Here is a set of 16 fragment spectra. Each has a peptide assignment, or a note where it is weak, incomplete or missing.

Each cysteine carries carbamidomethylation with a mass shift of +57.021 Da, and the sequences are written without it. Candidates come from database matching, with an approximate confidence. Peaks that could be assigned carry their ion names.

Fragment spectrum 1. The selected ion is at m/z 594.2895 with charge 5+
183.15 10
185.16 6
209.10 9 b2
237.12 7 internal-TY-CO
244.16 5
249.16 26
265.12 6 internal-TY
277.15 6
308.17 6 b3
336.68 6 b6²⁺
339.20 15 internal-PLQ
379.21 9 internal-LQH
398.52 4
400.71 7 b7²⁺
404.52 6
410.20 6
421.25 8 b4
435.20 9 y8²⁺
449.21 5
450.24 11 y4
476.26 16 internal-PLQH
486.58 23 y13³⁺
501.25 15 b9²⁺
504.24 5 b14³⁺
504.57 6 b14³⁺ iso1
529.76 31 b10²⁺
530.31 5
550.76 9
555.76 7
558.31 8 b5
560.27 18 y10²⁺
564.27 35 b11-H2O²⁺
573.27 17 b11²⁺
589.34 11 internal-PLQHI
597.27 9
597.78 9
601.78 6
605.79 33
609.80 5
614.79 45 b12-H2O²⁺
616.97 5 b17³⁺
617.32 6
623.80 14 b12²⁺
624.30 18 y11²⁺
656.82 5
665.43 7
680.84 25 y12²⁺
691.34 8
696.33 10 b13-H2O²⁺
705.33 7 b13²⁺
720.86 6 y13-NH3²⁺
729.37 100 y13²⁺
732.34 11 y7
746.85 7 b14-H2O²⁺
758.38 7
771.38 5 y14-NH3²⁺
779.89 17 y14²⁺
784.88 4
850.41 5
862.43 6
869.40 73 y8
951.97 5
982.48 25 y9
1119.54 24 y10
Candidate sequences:
1. HAVIHNQSNGSTYTPLQHIHN(-nh3)GQGAFR | 0.45
2. HAVIHNQSNGSTYTPLQHIHNGQ(-nh3)GAFR | 0.25
Precursor neutral mass: 2966.411 Da

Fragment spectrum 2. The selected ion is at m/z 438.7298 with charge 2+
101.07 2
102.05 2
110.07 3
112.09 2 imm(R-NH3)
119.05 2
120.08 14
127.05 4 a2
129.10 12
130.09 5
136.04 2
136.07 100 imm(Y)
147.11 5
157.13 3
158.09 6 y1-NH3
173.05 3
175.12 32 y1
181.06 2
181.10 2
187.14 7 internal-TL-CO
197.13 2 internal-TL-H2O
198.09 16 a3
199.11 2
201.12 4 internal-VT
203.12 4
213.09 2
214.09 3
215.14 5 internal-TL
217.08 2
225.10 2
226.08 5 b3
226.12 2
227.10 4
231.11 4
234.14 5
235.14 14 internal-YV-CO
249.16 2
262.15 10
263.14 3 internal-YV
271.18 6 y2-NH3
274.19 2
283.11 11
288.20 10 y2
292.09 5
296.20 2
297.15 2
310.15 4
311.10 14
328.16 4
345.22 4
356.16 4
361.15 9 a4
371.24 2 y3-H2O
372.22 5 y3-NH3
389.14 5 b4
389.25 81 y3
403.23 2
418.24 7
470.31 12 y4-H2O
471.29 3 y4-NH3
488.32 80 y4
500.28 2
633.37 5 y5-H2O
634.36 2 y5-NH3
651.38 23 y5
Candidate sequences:
1. D(-h2o)GAYVTLR | 0.75
Precursor neutral mass: 875.445 Da

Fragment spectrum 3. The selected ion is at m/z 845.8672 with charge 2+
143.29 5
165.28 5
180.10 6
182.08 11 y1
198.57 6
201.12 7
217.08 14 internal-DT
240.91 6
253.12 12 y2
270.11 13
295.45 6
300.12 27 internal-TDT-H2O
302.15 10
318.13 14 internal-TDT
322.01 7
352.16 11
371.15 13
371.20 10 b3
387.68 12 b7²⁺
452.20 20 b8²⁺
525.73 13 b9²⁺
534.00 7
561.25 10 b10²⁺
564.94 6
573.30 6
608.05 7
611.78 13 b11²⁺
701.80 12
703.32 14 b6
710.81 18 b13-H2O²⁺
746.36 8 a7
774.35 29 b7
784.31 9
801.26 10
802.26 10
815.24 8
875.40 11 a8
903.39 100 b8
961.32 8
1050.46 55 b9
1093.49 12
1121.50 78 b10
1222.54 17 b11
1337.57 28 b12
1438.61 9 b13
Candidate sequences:
1. RVDTCAAEFATDTAY | 0.99
Monoisotopic mass: 1689.7305 Da
Precursor neutral mass: 1689.720 Da
Order not shown by the fragments: R1-D3, T4-A6

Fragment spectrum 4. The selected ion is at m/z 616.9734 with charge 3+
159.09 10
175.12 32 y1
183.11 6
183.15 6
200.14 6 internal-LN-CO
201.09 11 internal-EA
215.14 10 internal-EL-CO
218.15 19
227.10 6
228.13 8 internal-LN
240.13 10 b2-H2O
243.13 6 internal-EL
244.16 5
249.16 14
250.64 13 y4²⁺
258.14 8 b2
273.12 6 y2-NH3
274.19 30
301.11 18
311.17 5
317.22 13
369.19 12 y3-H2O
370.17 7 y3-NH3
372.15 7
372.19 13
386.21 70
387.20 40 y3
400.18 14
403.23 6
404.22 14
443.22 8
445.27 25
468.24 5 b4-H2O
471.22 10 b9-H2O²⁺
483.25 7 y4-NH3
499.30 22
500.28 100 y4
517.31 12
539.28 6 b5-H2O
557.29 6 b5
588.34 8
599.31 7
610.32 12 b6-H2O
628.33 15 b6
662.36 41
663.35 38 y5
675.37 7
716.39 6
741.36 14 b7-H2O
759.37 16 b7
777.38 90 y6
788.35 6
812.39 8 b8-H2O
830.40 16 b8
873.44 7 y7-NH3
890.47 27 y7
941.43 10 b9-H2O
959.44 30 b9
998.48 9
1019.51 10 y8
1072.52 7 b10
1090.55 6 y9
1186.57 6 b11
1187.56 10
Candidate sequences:
1. EKVEAAMAELNYIPN(deam)R | 0.95
Monoisotopic mass: 1847.9087 Da
Precursor neutral mass: 1847.898 Da
Order not shown by the fragments: E1-K2, V3-A5, P14-N15

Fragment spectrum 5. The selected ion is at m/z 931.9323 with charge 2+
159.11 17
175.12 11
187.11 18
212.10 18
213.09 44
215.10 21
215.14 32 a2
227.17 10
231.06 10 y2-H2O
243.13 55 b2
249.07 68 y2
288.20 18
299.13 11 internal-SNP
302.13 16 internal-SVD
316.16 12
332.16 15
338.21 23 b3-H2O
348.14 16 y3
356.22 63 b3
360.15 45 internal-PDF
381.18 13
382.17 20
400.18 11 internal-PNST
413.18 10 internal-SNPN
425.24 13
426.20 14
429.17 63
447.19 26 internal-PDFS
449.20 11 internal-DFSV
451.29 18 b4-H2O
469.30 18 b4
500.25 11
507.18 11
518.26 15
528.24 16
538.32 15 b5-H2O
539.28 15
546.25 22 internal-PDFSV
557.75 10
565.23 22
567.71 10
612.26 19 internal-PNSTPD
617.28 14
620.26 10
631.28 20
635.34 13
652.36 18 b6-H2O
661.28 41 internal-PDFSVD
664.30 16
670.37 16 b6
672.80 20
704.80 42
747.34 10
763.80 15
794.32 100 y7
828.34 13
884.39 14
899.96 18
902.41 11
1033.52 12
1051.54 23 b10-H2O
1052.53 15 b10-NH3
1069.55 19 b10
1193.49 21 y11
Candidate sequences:
1. ELLLSNPNSTPDFSVDD | 0.90
Monoisotopic mass: 1861.8582 Da
Precursor neutral mass: 1861.850 Da
Order not shown by the fragments: E1-L2, S5-N6, P7-T10, P11-S14

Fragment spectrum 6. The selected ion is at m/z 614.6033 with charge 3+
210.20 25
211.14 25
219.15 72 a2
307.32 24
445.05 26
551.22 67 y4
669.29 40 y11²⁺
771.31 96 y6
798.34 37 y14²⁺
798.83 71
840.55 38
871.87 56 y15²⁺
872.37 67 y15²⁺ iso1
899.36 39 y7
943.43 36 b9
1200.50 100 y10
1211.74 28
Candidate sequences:
1. VFGNSHGMLQGYCST(fo)R | 0.20
2. VFGNSHGMLQGYCS(fo)TR | 0.20
Precursor neutral mass: 1840.788 Da

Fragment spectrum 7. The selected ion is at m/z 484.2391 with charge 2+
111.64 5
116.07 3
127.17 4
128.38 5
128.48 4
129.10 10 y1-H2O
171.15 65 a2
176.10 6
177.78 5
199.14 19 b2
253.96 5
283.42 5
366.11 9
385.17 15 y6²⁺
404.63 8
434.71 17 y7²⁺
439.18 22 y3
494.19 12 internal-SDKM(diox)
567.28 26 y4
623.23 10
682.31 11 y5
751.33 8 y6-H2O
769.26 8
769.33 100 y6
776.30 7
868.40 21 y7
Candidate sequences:
1. VVSDKM(diox)EK | 0.90
Monoisotopic mass: 966.4692 Da
Precursor neutral mass: 966.464 Da
Order not shown by the fragments: M6-K8

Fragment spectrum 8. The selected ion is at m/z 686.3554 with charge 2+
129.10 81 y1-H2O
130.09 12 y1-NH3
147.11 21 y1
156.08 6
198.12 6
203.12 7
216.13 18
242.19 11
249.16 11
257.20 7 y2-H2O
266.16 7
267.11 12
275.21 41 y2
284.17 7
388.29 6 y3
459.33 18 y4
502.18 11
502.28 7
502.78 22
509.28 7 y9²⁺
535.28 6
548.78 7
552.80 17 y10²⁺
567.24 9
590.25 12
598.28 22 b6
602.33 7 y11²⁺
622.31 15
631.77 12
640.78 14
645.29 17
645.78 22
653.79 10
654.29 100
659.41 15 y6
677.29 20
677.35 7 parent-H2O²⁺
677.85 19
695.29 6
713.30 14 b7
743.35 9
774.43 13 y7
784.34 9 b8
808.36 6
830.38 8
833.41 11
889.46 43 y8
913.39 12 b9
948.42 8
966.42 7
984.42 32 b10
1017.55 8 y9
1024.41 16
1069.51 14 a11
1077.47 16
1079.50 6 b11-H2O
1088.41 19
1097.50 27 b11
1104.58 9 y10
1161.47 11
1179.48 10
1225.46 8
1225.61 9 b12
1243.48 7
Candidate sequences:
1. (pyro)-EGVSKDDAEALKK | 0.75
Precursor neutral mass: 1370.696 Da

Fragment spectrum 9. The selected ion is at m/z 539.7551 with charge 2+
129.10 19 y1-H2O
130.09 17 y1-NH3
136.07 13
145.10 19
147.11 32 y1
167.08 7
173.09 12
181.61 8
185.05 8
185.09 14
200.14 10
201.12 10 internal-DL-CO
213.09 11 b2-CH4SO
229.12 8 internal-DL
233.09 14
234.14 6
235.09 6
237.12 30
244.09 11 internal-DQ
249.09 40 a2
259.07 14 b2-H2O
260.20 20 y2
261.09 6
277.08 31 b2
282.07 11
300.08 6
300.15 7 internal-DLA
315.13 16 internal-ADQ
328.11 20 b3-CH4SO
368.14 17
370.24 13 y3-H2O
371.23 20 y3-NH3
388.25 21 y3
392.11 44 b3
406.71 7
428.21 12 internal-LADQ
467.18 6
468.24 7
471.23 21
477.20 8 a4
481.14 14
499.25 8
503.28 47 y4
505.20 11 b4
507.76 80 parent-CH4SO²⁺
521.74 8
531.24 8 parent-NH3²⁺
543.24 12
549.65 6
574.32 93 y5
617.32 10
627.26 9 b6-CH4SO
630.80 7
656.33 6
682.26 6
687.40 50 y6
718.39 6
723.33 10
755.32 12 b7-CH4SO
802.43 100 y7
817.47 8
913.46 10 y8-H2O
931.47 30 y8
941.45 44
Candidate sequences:
1. M(ox)EDLADQIK | 0.99
Monoisotopic mass: 1077.5012 Da
Precursor neutral mass: 1077.496 Da
Order not shown by the fragments: none

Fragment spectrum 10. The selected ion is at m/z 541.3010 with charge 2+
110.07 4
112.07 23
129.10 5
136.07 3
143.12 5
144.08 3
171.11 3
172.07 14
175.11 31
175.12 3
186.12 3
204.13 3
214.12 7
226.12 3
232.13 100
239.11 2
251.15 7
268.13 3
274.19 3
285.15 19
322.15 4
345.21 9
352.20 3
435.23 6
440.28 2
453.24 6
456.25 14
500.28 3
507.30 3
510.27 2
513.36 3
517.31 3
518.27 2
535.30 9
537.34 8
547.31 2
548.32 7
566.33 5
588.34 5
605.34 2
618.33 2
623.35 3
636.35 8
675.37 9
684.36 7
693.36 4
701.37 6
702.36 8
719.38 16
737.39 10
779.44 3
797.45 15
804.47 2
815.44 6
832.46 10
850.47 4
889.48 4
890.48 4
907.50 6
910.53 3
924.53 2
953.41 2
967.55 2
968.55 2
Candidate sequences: not identified
Precursor neutral mass: 1080.587 Da

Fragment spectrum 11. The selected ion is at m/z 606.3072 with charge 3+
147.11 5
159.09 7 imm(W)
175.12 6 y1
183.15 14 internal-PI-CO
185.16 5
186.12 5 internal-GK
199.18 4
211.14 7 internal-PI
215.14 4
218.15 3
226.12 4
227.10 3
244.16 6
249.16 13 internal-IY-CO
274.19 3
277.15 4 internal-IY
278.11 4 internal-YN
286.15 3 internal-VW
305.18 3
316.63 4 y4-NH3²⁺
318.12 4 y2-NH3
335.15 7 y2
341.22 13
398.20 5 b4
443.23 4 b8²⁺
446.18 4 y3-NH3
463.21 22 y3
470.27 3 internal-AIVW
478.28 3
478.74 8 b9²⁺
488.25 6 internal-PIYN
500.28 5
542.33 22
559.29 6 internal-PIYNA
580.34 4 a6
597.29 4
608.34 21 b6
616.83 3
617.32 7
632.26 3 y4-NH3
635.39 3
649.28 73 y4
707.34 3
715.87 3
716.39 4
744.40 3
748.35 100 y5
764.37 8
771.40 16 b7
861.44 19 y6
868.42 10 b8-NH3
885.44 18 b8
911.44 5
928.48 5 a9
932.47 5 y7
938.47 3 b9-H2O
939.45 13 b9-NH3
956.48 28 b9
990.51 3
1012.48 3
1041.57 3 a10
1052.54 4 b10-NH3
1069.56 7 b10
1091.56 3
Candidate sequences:
1. (pyro)-ETGKPIYNAIVWQCR | 0.60
Precursor neutral mass: 1815.900 Da

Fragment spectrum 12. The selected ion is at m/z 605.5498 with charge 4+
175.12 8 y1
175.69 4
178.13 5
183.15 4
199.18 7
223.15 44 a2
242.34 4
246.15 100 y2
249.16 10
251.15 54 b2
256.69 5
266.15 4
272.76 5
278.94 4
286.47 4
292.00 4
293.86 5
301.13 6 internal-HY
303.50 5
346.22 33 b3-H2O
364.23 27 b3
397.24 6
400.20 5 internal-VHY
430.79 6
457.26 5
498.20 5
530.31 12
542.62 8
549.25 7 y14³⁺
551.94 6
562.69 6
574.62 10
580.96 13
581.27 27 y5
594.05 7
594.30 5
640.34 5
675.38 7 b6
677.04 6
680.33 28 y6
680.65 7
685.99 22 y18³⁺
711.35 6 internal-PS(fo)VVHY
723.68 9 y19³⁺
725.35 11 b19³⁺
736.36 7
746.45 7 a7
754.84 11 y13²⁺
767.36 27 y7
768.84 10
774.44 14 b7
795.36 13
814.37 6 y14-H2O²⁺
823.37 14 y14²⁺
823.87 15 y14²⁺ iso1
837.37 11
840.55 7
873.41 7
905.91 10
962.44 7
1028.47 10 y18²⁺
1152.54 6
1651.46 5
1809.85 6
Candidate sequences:
1. HLLPS(fo)VVHYQQQGHSVGYDAR | 0.65
Precursor neutral mass: 2418.170 Da

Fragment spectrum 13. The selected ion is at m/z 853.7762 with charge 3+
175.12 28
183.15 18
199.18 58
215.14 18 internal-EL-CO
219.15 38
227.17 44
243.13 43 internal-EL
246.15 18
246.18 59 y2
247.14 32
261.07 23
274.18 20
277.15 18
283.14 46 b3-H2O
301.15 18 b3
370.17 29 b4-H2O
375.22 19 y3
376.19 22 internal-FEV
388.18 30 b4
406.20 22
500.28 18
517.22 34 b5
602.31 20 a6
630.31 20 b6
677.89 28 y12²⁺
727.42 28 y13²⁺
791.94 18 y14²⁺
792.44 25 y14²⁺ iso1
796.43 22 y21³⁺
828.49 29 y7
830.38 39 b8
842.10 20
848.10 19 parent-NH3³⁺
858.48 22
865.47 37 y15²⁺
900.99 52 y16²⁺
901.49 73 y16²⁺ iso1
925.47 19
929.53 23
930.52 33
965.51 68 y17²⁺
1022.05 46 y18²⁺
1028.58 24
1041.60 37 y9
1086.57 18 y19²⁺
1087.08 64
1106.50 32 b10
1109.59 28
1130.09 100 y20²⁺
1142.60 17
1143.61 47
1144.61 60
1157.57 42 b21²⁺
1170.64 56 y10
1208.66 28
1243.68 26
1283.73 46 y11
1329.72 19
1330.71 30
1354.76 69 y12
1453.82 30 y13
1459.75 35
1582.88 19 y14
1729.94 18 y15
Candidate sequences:
1. (fo)-SGKSELEAFEVALENVRPTVEVK | 0.45
2. SGK(fo)SELEAFEVALENVRPTVEVK | 0.35
3. S(fo)GKSELEAFEVALENVRPTVEVK | 0.10
Precursor neutral mass: 2558.307 Da

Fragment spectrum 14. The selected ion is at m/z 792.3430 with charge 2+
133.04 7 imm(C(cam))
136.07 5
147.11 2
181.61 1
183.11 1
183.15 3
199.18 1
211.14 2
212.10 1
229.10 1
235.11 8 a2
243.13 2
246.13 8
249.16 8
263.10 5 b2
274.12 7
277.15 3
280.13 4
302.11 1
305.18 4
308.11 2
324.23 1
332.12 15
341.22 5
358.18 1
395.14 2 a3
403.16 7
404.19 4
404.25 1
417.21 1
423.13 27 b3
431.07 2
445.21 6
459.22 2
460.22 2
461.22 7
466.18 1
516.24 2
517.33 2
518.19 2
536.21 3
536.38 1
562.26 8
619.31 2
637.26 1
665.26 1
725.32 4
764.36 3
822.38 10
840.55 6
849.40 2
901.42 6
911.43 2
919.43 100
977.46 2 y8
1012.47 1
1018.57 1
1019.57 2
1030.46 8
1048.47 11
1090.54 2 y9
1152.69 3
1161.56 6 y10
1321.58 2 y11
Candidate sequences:
1. FDCALGSHAMM(diox)RR | 0.15
2. FDCALGSHAM(diox)MRR | 0.15
Precursor neutral mass: 1582.671 Da

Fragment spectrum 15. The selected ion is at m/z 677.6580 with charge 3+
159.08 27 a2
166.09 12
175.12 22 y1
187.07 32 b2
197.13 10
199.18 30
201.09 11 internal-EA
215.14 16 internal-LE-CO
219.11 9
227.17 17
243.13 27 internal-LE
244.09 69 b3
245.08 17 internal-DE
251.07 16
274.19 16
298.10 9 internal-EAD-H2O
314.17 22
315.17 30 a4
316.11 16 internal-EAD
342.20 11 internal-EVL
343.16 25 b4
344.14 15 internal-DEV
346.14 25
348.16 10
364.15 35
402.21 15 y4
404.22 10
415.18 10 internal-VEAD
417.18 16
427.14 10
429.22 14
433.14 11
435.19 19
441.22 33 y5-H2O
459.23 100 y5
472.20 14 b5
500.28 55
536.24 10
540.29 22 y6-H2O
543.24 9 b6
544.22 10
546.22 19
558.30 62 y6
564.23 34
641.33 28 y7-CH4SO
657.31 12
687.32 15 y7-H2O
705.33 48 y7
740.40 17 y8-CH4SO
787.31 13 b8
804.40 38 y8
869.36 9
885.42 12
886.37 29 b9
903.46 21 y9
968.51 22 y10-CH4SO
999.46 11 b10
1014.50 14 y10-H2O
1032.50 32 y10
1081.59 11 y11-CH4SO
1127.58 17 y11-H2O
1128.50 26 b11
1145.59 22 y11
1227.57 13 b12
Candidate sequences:
1. DAGVEADEVLEVVM(ox)VGGST(-h2o)R | 0.50
2. DAGVEADEVLEVVM(ox)VGGS(-h2o)TR | 0.40
Precursor neutral mass: 2029.952 Da

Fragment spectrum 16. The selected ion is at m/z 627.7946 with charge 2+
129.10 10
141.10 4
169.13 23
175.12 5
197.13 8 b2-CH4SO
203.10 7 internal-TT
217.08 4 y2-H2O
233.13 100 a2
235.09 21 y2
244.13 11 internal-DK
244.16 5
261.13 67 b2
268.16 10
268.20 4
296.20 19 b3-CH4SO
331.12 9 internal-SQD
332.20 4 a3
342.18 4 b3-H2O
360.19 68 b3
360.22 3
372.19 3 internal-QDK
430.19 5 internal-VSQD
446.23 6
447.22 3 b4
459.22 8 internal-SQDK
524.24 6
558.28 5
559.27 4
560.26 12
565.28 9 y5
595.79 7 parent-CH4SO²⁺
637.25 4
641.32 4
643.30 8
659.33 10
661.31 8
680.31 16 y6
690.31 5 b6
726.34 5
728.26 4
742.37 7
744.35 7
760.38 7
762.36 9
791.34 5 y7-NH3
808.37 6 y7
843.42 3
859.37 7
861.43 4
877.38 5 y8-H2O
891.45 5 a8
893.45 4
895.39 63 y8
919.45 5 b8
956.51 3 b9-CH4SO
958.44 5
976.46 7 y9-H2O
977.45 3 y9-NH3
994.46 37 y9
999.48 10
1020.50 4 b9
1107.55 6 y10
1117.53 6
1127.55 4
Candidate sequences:
1. M(ox)LVSQDKTTTD | 0.99
Monoisotopic mass: 1253.5809 Da
Precursor neutral mass: 1253.575 Da
Order not shown by the fragments: K7-T8, T10-D11

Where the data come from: Protease for the digest: trypsin. Note that the data were acquired on Orbitrap Fusion Lumos with HCD fragmentation.